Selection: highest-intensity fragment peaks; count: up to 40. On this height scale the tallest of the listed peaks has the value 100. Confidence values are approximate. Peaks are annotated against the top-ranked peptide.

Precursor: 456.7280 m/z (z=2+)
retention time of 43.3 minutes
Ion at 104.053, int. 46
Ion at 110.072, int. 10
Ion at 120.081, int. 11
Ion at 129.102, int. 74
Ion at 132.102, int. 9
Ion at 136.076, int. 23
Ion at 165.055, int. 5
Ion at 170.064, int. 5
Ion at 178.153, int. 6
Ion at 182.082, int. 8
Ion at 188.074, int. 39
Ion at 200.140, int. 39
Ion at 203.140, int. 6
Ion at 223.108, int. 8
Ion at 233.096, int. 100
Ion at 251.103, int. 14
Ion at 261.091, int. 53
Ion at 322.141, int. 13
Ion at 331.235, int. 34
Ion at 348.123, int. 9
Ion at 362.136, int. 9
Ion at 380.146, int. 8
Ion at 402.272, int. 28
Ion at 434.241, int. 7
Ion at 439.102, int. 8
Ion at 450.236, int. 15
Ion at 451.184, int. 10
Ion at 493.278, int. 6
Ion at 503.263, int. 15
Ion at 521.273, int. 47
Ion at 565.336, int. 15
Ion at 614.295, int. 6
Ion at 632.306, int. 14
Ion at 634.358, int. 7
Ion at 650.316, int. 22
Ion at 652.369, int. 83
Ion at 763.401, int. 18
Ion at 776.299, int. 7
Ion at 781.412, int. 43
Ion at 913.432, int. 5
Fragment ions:
233.10	a(2)
652.37	y(6)
261.09	b(2)
104.05	imm(M)
781.41	y(7)
200.14	int AK
331.24	y(3)
402.27	y(4)
136.08	imm(Y)
763.40	y(7)-H2O
565.34	y(5)
450.24	int SYAK
251.10	int SY
322.14	int SYA
451.18	int ESYA
362.14	int ESY-H2O
348.12	b(3)
132.10	y(1)
223.11	int SY-CO
380.15	int ESY
434.24	int YAKA
634.36	y(6)-H2O
203.14	y(2)
Likeliest peptide: MESYAKAL - 99%
PTMs: none
Chemical formula: C40H65N9O13S
Theoretical neutral mass: 911.4423 Da
Bonds covered: 7 of 7
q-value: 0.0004
From protein: T-complex protein 1 subunit beta (CCT2, P78371)
Taxon: Homo sapiens
Order taken from the database: none

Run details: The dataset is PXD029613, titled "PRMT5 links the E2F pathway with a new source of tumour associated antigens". The biological source of the sample is Homo sapiens. The workflow contained no protease digestion step. Instrument of acquisition: Orbitrap Fusion Lumos.